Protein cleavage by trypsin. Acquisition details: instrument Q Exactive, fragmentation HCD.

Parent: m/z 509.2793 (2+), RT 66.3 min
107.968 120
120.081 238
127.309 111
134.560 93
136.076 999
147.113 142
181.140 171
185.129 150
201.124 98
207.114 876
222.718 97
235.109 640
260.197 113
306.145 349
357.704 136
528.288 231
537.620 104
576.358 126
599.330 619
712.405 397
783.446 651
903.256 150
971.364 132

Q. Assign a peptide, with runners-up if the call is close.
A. AYALAFAER(+6) 0.99

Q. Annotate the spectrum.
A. immonium F = 120.081 | immonium Y = 136.076 | y1 = 181.140 | int. AL = 185.129 | a2 = 207.114 | b2 = 235.109 | b3 = 306.145 | y4 = 528.288 | y5 = 599.330 | y6 = 712.405 | y7 = 783.446